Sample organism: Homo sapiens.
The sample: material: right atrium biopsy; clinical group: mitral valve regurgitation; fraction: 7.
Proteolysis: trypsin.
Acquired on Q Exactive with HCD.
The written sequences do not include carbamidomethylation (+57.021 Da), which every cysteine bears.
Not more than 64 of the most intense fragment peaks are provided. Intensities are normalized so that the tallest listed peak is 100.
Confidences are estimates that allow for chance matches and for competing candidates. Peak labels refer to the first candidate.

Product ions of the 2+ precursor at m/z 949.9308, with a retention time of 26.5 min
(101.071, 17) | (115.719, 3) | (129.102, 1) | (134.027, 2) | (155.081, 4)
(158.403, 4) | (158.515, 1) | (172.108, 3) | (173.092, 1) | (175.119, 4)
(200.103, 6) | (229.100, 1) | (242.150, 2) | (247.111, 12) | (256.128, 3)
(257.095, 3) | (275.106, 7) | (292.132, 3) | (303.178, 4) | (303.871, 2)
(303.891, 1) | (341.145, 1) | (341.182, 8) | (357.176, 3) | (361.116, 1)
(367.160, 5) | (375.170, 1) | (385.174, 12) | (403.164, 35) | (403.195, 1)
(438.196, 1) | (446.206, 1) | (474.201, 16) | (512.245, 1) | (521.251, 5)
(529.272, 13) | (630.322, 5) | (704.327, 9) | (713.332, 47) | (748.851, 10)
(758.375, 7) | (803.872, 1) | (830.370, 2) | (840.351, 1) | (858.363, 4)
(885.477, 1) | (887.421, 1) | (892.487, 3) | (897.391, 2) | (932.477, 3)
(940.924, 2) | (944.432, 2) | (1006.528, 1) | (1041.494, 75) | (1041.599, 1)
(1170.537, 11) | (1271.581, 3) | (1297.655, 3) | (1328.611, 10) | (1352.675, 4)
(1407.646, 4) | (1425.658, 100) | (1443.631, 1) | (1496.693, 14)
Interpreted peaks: 175.119 -> y1; 303.178 -> y3; 529.272 -> y5; 630.322 -> y6; 758.375 -> y7; 887.421 -> y8; 1041.494 -> y10; 521.251 -> y10 2+; 1170.537 -> y11; 1271.581 -> y12; 1328.611 -> y13; 1425.658 -> y14; 713.332 -> y14 2+; 1496.693 -> y15; 748.851 -> y15 2+; 403.164 -> b3; 474.201 -> b4; 858.363 -> b8; 512.245 -> y5-NH3; 1407.646 -> y14-H2O; 704.327 -> y14-H2O 2+; 840.351 -> b8-H2O; 375.170 -> a3; 446.206 -> a4; 830.370 -> a8; 940.924 -> precursor-H2O 2+; 155.081 -> internal-PG; 256.128 -> internal-PGT; 385.174 -> internal-PGTE; 101.071 -> imm. Q
Proposed sequence: CLQ[+0.9840]APGTEPGEQTPEGAR
Certainty: tentative